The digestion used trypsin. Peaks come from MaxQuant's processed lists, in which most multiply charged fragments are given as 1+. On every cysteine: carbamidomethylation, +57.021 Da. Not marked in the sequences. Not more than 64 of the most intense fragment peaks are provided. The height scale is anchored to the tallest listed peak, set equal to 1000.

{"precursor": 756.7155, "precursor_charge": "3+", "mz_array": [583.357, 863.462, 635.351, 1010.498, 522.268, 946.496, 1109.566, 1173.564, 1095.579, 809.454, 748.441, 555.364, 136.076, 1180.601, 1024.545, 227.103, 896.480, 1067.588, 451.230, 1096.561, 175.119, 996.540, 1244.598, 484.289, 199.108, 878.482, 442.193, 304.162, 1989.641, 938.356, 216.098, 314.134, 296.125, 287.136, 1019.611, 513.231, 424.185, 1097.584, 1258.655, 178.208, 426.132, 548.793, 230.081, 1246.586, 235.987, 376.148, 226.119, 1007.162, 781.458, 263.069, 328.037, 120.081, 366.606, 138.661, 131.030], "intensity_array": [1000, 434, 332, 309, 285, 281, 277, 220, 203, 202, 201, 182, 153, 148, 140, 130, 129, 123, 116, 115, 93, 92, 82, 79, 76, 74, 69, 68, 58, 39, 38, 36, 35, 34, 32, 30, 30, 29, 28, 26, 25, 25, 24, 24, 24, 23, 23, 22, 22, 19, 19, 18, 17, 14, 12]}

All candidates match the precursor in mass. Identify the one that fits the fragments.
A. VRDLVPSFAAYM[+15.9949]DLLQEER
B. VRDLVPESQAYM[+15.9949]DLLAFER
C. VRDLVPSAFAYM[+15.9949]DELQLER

B fits best. Matched b and y ions per candidate: 4 for A, 18 for B and 4 for C.

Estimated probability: 0.99
Fragment matches: 120.081 (b2-NH3++); 136.076 (immonium Y); 175.119 (y1); 199.108 (internal PE-CO); 216.098 (internal SQ); 226.119 (y3++); 227.103 (internal PE); 263.069 (internal M[+15.9949]D); 287.136 (y2-NH3); 296.125 (internal PES-H2O); 304.162 (y2); 314.134 (internal PES); 426.132 (internal YM[+15.9949]D); 442.193 (internal PESQ); 451.230 (y3); 484.289 (b4); 513.231 (internal PESQA); 522.268 (y4); 555.364 (a5); 583.357 (b5); 635.351 (y5); 748.441 (y6); 781.458 (a7); 809.454 (b7); 863.462 (y7); 878.482 (b8-H2O); 896.480 (b8); 946.496 (y8-CH4SO); 1010.498 (y8); 1024.545 (b9); 1067.588 (a10); 1095.579 (b10); 1109.566 (y9-CH4SO); 1173.564 (y9); 1180.601 (y10-CH4SO); 1244.598 (y10); 1258.655 (b11)